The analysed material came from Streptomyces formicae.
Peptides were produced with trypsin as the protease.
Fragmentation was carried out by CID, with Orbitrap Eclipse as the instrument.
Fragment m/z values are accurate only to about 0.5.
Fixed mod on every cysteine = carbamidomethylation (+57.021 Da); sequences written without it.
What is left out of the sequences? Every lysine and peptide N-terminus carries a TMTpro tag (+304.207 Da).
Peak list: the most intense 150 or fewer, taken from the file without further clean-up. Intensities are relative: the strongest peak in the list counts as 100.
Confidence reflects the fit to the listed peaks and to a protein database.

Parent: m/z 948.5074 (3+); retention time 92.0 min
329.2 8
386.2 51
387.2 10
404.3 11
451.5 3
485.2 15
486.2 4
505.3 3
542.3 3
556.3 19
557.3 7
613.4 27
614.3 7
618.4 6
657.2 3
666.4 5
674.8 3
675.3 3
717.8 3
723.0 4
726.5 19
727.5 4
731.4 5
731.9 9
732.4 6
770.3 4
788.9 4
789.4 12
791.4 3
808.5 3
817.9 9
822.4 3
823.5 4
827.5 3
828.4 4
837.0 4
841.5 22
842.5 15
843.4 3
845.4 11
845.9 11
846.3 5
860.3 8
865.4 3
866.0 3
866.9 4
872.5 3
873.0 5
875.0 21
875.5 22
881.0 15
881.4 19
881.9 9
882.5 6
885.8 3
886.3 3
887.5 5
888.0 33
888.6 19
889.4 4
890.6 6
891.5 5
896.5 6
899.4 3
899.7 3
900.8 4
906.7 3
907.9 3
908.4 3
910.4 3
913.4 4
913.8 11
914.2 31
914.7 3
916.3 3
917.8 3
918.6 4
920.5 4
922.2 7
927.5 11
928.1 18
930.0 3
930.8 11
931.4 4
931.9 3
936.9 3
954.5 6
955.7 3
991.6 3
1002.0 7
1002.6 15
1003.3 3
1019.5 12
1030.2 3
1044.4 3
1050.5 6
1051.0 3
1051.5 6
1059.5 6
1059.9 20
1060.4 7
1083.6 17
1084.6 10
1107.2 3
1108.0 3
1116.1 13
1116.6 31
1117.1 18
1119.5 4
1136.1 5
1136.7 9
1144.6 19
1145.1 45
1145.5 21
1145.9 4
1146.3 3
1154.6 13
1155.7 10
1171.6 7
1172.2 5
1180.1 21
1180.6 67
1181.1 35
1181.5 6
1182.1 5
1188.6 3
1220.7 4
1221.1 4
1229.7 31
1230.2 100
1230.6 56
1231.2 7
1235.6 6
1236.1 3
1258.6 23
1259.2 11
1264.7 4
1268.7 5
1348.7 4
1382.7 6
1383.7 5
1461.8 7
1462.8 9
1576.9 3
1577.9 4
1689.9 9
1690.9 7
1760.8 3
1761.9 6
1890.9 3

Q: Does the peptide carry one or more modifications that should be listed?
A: No.

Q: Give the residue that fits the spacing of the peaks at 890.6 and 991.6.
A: Taking the difference yields 101.0, in agreement with threonine (T), residue mass 101.0.

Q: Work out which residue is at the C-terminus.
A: Arginine (R).

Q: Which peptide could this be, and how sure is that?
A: VTLNGTTQNDIDLAELDLGAVGPGR, confident

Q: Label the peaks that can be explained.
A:
  329.2 y3
  386.2 y4
  387.2 y4 13C
  404.3 b1
  485.2 y5
  486.2 y5 13C
  505.3 b2
  556.3 y6
  557.3 y6 13C
  613.4 y7
  614.3 y7 13C
  618.4 b3
  726.5 y8
  727.5 y8 13C
  732.4 b4
  789.4 b5 or b12 2+
  823.5 y9-H2O
  841.5 y9
  842.5 y9 13C
  845.9 b13 2+
  881.4 b14 2+
  890.6 b6
  927.5 y18 2+
  954.5 y10
  955.7 y10 13C
  991.6 b7
  1059.9 b17 2+
  1083.6 y11
  1084.6 y11 13C
  1116.6 b18 2+
  1145.1 b19 2+
  1154.6 y12
  1155.7 y12 13C
  1180.6 b20 2+
  1229.7 b21 2+
  1258.6 b22 2+
  1348.7 b10
  1382.7 y14
  1383.7 y14 13C
  1461.8 b11
  1576.9 b12
  1689.9 b13
  1690.9 b13 13C

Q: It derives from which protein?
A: Htaa domain-containing protein (KY5_2268c, A0A291Q6Z4), residues 140 to 164.

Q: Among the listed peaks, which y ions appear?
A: y3, y4, y5, y6, y7, y8, y9, y10, y11, y12, y14 and y18.

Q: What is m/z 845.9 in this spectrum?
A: m/z 845.9 is identified as b13 2+, representing the first 13 residues (VTLNGTTQNDIDL), charge 2+.